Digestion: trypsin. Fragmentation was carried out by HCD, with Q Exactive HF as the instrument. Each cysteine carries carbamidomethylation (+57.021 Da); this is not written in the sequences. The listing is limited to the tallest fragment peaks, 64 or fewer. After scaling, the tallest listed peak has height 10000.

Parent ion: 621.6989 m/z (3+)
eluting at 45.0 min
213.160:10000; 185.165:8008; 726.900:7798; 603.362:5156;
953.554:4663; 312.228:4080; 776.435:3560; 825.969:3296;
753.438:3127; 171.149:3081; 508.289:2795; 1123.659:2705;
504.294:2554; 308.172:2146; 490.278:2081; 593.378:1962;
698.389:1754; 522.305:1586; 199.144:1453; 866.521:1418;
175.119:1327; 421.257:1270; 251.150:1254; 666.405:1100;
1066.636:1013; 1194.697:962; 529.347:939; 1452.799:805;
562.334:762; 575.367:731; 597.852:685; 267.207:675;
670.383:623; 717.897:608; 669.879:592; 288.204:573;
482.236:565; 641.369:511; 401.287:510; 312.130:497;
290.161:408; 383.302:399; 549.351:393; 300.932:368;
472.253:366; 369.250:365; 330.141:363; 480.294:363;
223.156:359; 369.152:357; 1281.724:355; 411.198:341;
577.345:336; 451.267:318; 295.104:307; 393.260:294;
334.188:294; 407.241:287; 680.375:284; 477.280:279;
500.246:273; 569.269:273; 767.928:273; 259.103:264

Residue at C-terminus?
Arginine (R)

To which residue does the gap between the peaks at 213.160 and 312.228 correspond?
The gap amounts to 99.068; the matching residue is valine (V) at residue mass 99.068.

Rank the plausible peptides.
IVVVGGGSAGLSISHQLLR
Confidence: 99%

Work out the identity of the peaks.
  171.15 VV-28 internal
  175.12 y1
  185.17 a2
  199.14 VV internal
  213.16 b2
  259.10 GGGS internal
  288.20 y2
  312.23 b3
  401.29 y3
  477.28 y8^2
  529.35 y4
  562.33 y10^2
  597.85 y11^2
  641.37 y12^2
  666.41 y5
  669.88 y13^2
  670.38 y13^2 iso1
  698.39 y14^2
  717.90 y15-18^2
  726.90 y15^2
  753.44 y6
  767.93 y16-17^2
  776.44 y16^2
  825.97 y17^2
  866.52 y7
  953.55 y8
  1066.64 y9
  1123.66 y10
  1194.70 y11
  1281.72 y12
  1452.80 y15

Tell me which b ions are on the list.
b2 and b3.